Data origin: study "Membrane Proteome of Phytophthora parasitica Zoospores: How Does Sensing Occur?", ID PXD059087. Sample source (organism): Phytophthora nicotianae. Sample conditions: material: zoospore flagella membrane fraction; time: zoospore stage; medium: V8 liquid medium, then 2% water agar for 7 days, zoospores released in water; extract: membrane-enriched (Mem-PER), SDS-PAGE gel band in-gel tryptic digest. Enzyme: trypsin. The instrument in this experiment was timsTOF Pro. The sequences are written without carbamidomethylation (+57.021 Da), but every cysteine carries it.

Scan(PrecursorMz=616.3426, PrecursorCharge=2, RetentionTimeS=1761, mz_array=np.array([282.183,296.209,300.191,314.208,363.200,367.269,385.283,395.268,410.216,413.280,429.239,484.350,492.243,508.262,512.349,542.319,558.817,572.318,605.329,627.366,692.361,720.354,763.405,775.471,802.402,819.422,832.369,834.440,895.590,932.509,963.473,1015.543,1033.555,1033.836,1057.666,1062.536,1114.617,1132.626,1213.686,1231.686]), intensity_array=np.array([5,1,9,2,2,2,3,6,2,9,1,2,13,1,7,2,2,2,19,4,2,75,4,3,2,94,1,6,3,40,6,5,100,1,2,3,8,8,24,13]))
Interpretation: VVTLVDLETSR [90%]
Modifications: none | Chemical formula: C53H94N14O19 | Precursor error: -9.2 ppm | Backbone bonds with an ion: 8 of 10 | Protein match: Clathrin light chain (AM587_10017172, W2IVN8) | Protein's organism: Phytophthora nicotianae | Order not fixed by the main ion series: T9-R11
Ions assigned:
mz,ion
1033.555,y9+
819.422,y7+
720.354,y6+
932.509,y8+
605.329,y5+
492.243,y4+
1231.686,p+
300.191,b3+
413.280,b4+
1114.617,y10-H2O+
1132.626,y10+
512.349,b5+
395.268,b4-H2O+
282.183,b3-H2O+
1015.543,y9-H2O+
385.283,a4+
363.200,y3+
484.350,a5+
802.402,y7-NH3+
314.208,internal-VTL
410.216,y7++
429.239,internal-TLVD